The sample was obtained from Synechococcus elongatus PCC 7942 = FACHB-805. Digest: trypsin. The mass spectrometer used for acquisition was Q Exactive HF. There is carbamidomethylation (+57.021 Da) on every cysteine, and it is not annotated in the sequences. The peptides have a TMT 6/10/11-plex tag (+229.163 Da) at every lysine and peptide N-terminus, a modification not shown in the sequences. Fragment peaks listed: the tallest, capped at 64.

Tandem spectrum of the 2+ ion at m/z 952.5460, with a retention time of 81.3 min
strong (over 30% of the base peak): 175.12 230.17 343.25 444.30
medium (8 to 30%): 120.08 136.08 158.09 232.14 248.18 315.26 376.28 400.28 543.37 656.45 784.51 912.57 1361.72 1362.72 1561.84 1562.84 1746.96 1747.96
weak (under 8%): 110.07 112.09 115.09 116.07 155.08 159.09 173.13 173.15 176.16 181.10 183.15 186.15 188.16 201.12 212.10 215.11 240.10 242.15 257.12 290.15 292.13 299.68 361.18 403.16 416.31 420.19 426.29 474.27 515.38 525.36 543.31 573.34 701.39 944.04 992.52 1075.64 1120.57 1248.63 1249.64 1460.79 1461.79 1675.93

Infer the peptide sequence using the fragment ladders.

The 2+ precursor ion, m/z 952.5460, has neutral mass 1903.077 Da.

y ladder (C-terminus first), start = water + proton (19.018):
y1 175.12: +156.10 = R
y2 232.14: +57.02 = G
y3 361.18: +129.04 = E
y4 474.27: +113.09 = L/I
y5 573.34: +99.07 = V
y6 701.39: +128.05 = Q
y8 992.52: +291.13 = perhaps Q + Y (order unknown)
y9 1120.57: +128.05 = Q
y10 1248.63: +128.06 = Q
y11 1361.72: +113.09 = L/I
y12 1460.79: +99.07 = V
y13 1561.84: +101.05 = T
The whole peptide (MH+) lies 342.24 above the last y ion, matching L/I with the terminal +229.16

b ladder (N-terminus first), start = proton (1.007):
b1 343.25: +342.24 = L/I with the terminal +229.16
b2 444.30: +101.05 = T
b3 543.37: +99.07 = V
b4 656.45: +113.08 = L/I
b5 784.51: +128.06 = Q
b6 912.57: +128.06 = Q
b7 1075.64: +163.07 = Y

Joining the ladders at b 1075.64 and y 701.39: 128.06 = Q

Result: LTVLQQYQQVLEGR, 1903.073 Da (calculated). Telling L from I takes more than these masses.

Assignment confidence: 0.99
Identified fragments: [(175.12, "y1"), (232.14, "y2"), (361.18, "y3"), (474.27, "y4"), (573.34, "y5"), (701.39, "y6"), (992.52, "y8"), (1120.57, "y9"), (1248.63, "y10"), (1361.72, "y11"), (1460.79, "y12"), (1561.84, "y13"), (343.25, "b1"), (444.30, "b2"), (543.37, "b3"), (656.45, "b4"), (784.51, "b5"), (912.57, "b6"), (1075.64, "b7"), (158.09, "y1-NH3"), (215.11, "y2-NH3"), (426.29, "b2-H2O"), (525.36, "b3-H2O"), (315.26, "a1"), (416.31, "a2"), (515.38, "a3"), (944.04, "p-NH3 2+"), (173.13, "internal TV-CO"), (201.12, "internal TV"), (242.15, "internal LQ"), (257.12, "internal QQ"), (292.13, "internal QY"), (420.19, "internal QQY"), (112.09, "R-NH3 immonium"), (136.08, "Y immonium"), (230.17, "cleaved tag"), (1249.64, "y10 isotope"), (1362.72, "y11 isotope"), (1461.79, "y12 isotope"), (1562.84, "y13 isotope")]